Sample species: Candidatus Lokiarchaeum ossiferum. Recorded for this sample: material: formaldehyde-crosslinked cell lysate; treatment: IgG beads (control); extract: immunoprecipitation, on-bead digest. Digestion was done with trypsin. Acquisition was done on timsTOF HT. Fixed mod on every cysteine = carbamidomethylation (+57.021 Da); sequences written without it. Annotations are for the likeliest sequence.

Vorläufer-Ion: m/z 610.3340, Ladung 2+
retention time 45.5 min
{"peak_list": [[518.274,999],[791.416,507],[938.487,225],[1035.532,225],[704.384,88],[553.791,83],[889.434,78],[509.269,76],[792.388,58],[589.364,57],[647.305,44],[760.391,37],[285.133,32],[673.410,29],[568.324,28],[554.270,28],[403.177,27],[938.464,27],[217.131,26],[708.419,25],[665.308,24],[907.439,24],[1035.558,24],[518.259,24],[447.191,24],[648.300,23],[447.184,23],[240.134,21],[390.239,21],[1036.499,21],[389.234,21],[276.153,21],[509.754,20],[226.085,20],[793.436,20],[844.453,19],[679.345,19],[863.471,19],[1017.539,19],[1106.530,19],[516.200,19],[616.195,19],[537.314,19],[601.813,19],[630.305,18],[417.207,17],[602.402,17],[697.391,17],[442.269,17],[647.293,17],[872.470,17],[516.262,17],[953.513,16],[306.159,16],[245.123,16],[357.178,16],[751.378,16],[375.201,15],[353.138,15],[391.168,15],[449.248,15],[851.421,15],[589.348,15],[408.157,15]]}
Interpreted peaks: 518.274 y9^2+; 791.416 y7; 938.487 y8; 1035.532 y9; 704.384 y6; 553.791 y10^2+; 509.269 y9-H2O^2+; 647.305 int(PFSDSL); 447.191 int(PFSD); 389.234 y3; 276.153 y2; 509.754 y9-NH3^2+; 1017.539 y9-H2O; 601.813 precursor-NH3^2+; 589.348 y5
Call: LAPFSDSLIEK (99%)
Modified residues: none; Theoretical neutral mass: 1218.6496 Da; Error: +3.1 ppm; Intensity explained: 68%; Cleavages seen: 8 of 10; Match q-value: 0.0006; Protein's organism: Candidatus Lokiarchaeum